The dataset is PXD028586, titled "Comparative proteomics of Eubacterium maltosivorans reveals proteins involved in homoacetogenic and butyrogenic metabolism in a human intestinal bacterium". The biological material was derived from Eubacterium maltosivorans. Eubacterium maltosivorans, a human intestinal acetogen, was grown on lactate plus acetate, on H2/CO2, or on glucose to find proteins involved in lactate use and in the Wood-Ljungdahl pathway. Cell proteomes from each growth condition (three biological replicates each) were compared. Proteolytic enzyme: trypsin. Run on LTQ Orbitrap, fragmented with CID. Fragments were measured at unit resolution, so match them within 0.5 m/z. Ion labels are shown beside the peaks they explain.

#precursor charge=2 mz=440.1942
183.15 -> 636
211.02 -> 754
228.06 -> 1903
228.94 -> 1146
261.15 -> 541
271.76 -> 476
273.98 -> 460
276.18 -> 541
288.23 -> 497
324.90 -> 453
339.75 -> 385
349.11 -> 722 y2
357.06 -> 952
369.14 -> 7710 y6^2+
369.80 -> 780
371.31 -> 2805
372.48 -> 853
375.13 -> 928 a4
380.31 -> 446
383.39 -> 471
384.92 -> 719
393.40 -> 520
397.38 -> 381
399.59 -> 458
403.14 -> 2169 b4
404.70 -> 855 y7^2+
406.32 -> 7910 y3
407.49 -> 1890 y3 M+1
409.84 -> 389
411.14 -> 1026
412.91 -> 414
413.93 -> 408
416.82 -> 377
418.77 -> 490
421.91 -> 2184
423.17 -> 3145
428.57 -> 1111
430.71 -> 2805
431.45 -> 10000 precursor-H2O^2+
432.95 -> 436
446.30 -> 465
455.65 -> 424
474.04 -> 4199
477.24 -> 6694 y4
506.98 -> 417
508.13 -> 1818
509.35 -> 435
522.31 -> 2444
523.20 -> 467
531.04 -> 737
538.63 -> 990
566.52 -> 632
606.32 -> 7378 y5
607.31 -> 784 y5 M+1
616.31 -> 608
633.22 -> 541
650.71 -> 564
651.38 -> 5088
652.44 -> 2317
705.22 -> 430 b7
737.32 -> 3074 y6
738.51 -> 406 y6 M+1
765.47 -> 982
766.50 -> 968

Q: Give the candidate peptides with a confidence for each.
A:
1) AAMEAGC[+71.0371]R: secure